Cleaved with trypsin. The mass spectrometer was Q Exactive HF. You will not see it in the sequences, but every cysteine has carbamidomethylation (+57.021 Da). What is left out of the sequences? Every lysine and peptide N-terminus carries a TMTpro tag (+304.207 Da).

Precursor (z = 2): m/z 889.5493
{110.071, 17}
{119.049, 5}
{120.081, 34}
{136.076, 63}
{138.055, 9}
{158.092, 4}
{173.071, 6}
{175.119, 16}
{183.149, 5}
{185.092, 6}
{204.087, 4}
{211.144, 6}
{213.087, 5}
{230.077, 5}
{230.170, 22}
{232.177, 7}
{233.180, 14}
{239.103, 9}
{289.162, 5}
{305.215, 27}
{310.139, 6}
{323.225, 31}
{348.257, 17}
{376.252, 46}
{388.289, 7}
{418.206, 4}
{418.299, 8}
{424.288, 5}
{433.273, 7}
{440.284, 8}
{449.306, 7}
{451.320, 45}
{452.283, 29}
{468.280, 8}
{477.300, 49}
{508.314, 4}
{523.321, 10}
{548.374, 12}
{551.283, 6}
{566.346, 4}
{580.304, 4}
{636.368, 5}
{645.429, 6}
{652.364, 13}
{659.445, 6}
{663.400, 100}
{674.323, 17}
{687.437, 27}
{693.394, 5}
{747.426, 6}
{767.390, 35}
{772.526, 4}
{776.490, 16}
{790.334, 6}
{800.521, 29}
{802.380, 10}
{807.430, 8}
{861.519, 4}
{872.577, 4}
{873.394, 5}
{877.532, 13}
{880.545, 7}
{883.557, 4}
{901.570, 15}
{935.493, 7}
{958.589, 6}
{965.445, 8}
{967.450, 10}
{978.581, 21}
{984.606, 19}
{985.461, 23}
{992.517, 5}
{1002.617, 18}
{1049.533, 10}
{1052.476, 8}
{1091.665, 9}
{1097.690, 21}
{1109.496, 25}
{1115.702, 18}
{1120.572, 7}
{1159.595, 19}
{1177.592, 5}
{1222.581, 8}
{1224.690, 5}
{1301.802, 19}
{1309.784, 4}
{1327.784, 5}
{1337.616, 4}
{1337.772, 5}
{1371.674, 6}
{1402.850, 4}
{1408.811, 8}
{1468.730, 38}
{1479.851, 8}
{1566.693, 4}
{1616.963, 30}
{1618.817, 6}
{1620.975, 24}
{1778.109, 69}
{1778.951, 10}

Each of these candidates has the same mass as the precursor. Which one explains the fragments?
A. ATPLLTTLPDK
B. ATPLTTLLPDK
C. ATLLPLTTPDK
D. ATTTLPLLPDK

(A)
The matched b and y ions number 17 for A, 13 for B, 11 for C and 11 for D.

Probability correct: 99%
Annotated peaks:
  451.320 y1
  566.346 y2
  663.400 y3
  776.490 y4
  877.532 y5
  978.581 y6
  1091.665 y7
  1301.802 y9
  1402.850 y10
  376.252 b1
  477.300 b2
  687.437 b4
  800.521 b5
  901.570 b6
  1002.617 b7
  1115.702 b8
  1327.784 b10
  883.557 b6-H2O
  984.606 b7-H2O
  1097.690 b8-H2O
  348.257 a1
  449.306 a2
  659.445 a4
  772.526 a5
  880.545 precursor-H2O++
  305.215 tag ion